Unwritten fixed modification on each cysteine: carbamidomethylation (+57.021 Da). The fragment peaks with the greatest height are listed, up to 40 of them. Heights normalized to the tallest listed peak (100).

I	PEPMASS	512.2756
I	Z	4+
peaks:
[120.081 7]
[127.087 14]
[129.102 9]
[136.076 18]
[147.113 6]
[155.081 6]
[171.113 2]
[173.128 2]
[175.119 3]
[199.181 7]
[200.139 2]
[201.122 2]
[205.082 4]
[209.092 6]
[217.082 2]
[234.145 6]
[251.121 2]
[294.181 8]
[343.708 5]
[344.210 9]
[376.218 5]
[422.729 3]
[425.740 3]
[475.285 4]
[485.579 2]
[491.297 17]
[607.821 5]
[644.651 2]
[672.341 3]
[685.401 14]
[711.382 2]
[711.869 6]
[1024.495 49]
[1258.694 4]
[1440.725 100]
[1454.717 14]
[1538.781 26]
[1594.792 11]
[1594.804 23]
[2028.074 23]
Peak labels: int. GP-CO at 127.087; y1-H2O at 129.102; y1 at 147.113; int. GP at 155.081; int. LG at 171.113; b2-NH3 at 209.092; int. ES at 217.082; y2 at 234.145; y4 at 376.218; y5 at 475.285; b5-H2O at 491.297; y11 2+ at 607.821; y12 2+ at 672.341; b7-H2O at 685.401; y13-H2O 2+ at 711.869; y13 at 1440.725; b13-H2O at 1454.717; y15 at 1594.804
Putative peptide: QPLLGPPESMREHVVAASK (fairly high, 90%)
PTMs: none
Backbone bonds with an ion: 8 of 18
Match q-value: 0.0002

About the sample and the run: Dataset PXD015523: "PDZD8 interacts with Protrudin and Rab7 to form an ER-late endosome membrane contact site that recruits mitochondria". The sample originates from Homo sapiens. The study identifies interaction partners of the ER protein PDZD8 and of Protrudin (ZFYVE27) to characterise an ER–late endosome membrane contact site. Endogenous proteins were immunoprecipitated from crosslinked HCT116 cells with anti-PDZD8 or anti-Protrudin antibodies, or without antibody as control, in three biological replicates each, and analysed by label-free mass spectrometry. Sample details: strain: HCT116; material: cells; treatment: DSP crosslinking; extract: immunoprecipitation, on-bead tryptic digest. The peptides result from digestion with trypsin. Instrument: Q Exactive Plus. Peaks come from MaxQuant's processed lists, in which most multiply charged fragments are given as 1+.